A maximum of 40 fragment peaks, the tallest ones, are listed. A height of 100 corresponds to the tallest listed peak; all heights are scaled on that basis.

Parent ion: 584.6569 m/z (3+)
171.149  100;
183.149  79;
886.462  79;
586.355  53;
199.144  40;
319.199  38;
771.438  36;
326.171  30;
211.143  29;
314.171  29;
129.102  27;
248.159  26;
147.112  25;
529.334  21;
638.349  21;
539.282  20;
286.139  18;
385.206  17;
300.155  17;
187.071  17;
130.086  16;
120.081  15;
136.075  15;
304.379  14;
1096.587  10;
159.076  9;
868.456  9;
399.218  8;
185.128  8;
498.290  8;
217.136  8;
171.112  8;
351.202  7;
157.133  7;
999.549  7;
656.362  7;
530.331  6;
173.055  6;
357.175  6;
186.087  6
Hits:
#1 VVDALGTPIDGQGPIATK [0.99]
Modifications: none
Elemental formula: C77H130N20O26
Calculated monoisotopic mass: 1750.9465 Da
Observed mass: 1750.949 Da
Fragment annotation:
129.102,y1-H2O
130.086,y1-NH3
147.112,y1
157.133,AL-CO internal
159.076,GT internal
171.112,LG internal
171.149,a2
173.055,DG internal
183.149,PI-CO internal
185.128,AL internal
186.087,GQ internal
187.071,DA internal
199.144,b2
211.143,PI internal
248.159,y2
286.139,VDA internal
300.155,DAL internal
314.171,b3
319.199,y3
326.171,PID internal
357.175,DALG internal
385.206,b4
498.290,b5
529.334,y5
586.355,y6
638.349,b7-H2O
656.362,b7
771.438,y8
868.456,y9-H2O
886.462,y9
999.549,y10
1096.587,y11

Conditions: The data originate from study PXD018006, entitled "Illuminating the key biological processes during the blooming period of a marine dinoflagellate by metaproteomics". The sample was obtained from Prorocentrum donghaiense. Experimental condition: material: cells (field phytoplankton); setting: coastal sea, dinoflagellate bloom area; extract: tryptic peptides, high-pH reversed-phase fraction. The peptides result from digestion with trypsin. MS instrument: Q Exactive HF | fragmentation: HCD.